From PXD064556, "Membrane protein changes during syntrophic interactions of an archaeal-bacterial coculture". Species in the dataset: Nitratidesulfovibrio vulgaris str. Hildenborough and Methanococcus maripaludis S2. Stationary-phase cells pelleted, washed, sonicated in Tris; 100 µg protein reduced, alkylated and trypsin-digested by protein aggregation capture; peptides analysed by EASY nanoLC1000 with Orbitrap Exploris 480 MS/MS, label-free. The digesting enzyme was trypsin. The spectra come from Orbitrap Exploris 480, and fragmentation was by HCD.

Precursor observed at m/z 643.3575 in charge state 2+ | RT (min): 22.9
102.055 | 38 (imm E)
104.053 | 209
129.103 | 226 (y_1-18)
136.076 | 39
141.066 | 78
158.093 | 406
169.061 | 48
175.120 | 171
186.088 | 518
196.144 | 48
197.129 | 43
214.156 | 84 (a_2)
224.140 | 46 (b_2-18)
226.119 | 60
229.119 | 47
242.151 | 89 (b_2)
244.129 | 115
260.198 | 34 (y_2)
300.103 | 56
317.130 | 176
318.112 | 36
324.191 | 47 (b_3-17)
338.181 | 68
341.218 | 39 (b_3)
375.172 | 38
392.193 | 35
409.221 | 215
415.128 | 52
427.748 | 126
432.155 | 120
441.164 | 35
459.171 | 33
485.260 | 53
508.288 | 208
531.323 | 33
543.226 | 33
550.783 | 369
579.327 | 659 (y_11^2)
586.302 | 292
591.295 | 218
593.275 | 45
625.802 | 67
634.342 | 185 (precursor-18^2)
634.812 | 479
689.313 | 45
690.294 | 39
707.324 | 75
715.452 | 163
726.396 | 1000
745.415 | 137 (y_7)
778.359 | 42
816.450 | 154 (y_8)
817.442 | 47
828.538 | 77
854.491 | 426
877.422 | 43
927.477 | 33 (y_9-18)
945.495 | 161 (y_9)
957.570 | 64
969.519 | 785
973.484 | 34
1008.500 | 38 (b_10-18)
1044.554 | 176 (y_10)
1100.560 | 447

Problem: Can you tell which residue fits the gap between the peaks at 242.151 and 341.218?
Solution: Delta = 99.067; match: valine (V) (residue mass 99.068).

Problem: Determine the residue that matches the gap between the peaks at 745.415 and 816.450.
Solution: The spacing of 71.035 matches alanine (A), whose residue mass is 71.037.

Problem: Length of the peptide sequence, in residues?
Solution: The peptide is 12 residues long.

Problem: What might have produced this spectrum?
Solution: QLVEAGAEVEIK
Reliability: 0.99
Likely co-fragmented peptide: NAMDKFAVAYR (2+, m/z 643.33): y_1 175.12, b_2 186.09, b_3 317.13, y_2 338.18, y_3 409.22, b_4 432.16, y_4 508.29, b_6 707.32, y_6 726.40, b_7 778.36, y_7 854.49, b_8 877.42, y_8 969.52, y_9 1100.56